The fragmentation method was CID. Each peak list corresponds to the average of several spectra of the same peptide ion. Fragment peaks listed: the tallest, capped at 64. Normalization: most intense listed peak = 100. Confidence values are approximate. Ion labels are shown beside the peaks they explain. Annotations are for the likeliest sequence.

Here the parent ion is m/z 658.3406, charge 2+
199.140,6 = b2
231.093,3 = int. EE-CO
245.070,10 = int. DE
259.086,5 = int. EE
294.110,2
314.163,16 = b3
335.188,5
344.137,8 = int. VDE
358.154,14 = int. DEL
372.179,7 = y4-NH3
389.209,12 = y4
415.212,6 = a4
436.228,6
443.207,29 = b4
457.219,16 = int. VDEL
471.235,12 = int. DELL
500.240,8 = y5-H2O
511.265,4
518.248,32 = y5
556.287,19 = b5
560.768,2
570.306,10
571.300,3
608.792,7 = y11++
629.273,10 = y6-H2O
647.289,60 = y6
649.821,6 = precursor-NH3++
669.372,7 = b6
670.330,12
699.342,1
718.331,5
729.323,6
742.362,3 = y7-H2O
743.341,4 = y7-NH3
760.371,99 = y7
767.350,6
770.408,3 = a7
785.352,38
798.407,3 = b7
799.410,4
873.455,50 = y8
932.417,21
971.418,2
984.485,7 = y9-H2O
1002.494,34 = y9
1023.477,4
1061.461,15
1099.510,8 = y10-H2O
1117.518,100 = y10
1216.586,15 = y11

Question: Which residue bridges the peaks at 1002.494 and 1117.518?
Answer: Observed 115.024, residue mass 115.027, matched to aspartate (D).

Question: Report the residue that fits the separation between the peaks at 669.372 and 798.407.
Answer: The gap comes to 129.035. The residue that fits is glutamate (E), residue mass 129.043.

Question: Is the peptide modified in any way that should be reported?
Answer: None to report.

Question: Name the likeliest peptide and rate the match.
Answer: VVDELLEEQGGK - near certain, 99%